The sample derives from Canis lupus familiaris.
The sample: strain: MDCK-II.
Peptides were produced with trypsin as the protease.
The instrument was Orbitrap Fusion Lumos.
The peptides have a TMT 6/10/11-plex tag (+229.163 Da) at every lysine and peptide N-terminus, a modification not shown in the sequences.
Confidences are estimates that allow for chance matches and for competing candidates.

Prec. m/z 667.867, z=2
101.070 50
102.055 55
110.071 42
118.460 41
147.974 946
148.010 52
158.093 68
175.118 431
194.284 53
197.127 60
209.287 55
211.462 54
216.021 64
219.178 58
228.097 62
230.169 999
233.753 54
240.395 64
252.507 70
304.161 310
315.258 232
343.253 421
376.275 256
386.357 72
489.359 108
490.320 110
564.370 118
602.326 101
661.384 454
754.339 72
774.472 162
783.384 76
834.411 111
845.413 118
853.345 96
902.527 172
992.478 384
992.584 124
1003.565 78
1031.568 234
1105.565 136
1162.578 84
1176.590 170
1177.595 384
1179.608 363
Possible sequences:
* LFGNLQEER (99%)
Mods: only the fixed ones; Monoisotopic mass: 1333.7193 Da; Share of listed intensity explained: 51%; Source protein: ubiquitinyl hydrolase 1 (USP43, A0A8I3MPN8); Position in protein: 535-543; Species: Canis lupus; Stretches of unproven order: G3-N4
Ion assignments: y1 +R = 175.118; y2 +E = 304.161; y7 = 845.413; y8 +F = 992.478; b1 +L = 343.253; b2 +F = 490.320; b4 +GN = 661.384; b5 +L = 774.472; b6 +Q = 902.527; b7 +E = 1031.568; y1-NH3 = 158.093; a1 = 315.258; imm Q = 101.070; imm E = 102.055; tag ion = 230.169